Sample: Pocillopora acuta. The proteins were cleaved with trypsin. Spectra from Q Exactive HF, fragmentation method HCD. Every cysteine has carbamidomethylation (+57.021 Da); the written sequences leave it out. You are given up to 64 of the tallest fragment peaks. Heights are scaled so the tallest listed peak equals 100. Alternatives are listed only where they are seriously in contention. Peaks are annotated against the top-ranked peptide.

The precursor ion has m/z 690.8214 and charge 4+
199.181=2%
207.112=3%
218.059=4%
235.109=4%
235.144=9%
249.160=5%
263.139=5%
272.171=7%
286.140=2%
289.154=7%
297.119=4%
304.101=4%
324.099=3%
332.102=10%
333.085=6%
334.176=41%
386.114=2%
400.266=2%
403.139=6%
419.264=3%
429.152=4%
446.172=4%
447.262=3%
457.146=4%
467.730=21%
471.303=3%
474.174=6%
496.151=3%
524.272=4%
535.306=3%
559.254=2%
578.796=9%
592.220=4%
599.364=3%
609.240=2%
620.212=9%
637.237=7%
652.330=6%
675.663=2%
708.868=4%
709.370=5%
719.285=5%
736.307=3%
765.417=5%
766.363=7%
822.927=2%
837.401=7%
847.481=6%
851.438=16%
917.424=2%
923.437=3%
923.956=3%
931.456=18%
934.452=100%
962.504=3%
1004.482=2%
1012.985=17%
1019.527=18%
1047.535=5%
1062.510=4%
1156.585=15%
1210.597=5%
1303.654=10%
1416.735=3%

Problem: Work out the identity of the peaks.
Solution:
  207.112 internal AY-CO
  218.059 b2
  235.109 internal AY
  235.144 internal YV-CO
  263.139 internal YV
  272.171 y2
  286.140 internal GDI
  324.099 internal YC
  332.102 b3
  333.085 internal CGD
  334.176 internal AYV
  386.114 b4-NH3
  400.266 y3
  403.139 b4
  446.172 internal CGDI
  457.146 b5-NH3
  471.303 y4
  474.174 b5
  496.151 internal YCGD
  578.796 y10(2+)
  599.364 y5
  620.212 b6-NH3
  637.237 b6
  652.330 y11(2+)
  675.663 y17(3+)
  708.868 y12(2+)
  709.370 y12(2+) iso1
  719.285 b7-NH3
  736.307 b7
  765.417 y13(2+)
  822.927 y14(2+)
  847.481 y7
  851.438 y15(2+)
  931.456 y16(2+)
  962.504 y8
  1012.985 y17(2+)
  1019.527 y9
  1062.510 y18(2+)
  1156.585 y10
  1303.654 y11
  1416.735 y12

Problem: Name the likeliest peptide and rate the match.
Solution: CGNAAYVYCGDILFHGDTFQAKPR (very high, 99%)

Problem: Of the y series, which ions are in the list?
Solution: y2, y3, y4, y5, y7, y8, y9, y10, y11, y12, y13, y14, y15, y16, y17 and y18.

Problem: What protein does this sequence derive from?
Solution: LamG-like jellyroll fold domain-containing protein (pdam_00006420, A0A3M6UY06, Pocillopora damicornis), residues 96 to 119 (not unique: other genes encoding it, 1).

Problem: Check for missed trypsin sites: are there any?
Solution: It has none.